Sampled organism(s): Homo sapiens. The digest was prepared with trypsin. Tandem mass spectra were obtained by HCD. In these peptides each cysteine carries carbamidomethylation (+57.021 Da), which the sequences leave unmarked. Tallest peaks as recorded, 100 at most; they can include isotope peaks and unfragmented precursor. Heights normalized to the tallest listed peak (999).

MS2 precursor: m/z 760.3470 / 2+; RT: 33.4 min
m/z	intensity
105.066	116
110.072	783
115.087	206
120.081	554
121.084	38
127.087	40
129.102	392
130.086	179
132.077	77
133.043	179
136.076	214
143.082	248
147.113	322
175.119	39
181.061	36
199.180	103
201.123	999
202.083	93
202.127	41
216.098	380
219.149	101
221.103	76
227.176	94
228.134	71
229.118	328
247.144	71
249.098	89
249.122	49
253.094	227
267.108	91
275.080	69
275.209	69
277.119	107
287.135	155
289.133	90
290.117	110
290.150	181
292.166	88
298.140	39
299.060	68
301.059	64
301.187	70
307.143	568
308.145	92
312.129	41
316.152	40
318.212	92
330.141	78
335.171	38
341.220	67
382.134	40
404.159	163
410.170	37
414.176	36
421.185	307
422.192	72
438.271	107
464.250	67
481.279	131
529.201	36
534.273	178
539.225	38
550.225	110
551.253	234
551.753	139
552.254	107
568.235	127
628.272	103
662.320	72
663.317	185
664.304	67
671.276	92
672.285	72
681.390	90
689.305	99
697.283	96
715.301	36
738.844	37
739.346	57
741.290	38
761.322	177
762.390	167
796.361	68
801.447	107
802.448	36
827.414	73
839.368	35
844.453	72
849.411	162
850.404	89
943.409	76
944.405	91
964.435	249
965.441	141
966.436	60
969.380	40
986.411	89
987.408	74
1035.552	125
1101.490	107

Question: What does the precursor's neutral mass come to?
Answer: 1518.679 Da = 2 × (m/z − 1.00728).

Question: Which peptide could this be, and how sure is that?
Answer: (+43.01)-VFEHDSVELNCK - 99%

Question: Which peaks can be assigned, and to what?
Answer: 110.07 imm. H, 115.09 a1, 120.08 imm. F, 121.08 imm. F 13C, 129.10 y1-H2O, 130.09 y1-NH3, 133.04 imm. C(cam), 143.08 b1, 147.11 y1, 201.12 internal VE-CO, 202.13 internal VE-CO 13C, 228.13 internal LN, 229.12 internal VE, 249.10 internal EH-H2O, 249.12 internal FE-CO, 253.09 internal HD, 267.11 internal EH, 275.08 internal NC, 277.12 internal FE, 289.13 y2-H2O, 290.12 y2-NH3, 290.15 b2, 298.14 internal SVE-H2O, 307.14 y2, 308.15 y2 13C, 316.15 internal SVE, 382.13 internal EHD, 404.16 y3-NH3, 414.18 internal FEH, 421.19 y3, 422.19 y3 13C, 529.20 internal FEHD, 534.27 y4, 551.25 y9^2, 551.75 y9^2 13C, 552.25 y9^2 13C2, 663.32 y5, 671.28 b5, 672.29 b5 13C, 689.31 y11^2, 762.39 y6, 839.37 b7-H2O, 849.41 y7, 964.44 y8, 965.44 y8 13C, 966.44 y8 13C2, 986.41 b8, 987.41 b8 13C, 1101.49 y9

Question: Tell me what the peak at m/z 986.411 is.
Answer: The identity of the m/z 986.411 peak is b8: the first 8 residues (VFEHDSVE), charge 1+.

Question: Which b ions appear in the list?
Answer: b1, b2, b5 and b8.

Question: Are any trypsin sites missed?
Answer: Missed cleavages: none.